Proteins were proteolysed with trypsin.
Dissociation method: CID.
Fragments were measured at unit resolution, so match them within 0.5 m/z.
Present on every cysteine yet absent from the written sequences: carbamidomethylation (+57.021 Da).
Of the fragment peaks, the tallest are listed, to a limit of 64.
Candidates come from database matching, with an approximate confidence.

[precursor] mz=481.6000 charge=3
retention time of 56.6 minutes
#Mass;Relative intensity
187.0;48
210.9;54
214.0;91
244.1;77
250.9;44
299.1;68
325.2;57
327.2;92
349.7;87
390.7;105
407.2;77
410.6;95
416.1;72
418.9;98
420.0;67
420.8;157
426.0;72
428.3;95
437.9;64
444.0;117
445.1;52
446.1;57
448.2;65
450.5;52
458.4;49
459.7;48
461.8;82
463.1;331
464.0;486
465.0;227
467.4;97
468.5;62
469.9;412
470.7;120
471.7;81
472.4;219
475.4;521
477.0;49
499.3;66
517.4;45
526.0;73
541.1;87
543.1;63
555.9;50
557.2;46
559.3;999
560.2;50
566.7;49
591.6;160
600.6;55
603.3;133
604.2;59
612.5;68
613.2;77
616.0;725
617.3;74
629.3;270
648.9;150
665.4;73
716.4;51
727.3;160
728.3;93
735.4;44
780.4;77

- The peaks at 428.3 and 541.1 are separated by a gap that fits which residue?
  A gap of 112.8 fits leucine or isoleucine (L/I), residue mass 113.1.

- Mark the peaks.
  475.4 -> y4, 603.3 -> y5 +Q, 716.4 -> y6 +L, 244.1 -> b2 +NE, 428.3 -> b4 +AI, 541.1 -> b5 +L, 727.3 -> b7 +AD, 420.8 -> b8++ +L, 648.9 -> b12++, 349.7 -> y6-H2O++, 604.2 -> y5 iso1, 728.3 -> b7 iso1

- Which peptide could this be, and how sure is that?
  NEAILADLQTQVK (prob. 0.99)

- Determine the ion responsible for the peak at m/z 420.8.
  The ion at m/z 420.8 is b8++, corresponding to the first 8 residues (NEAILADL), charge 2+.

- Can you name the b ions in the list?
  b2, b4, b5, b7, b8 and b12.

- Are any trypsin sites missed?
  None present.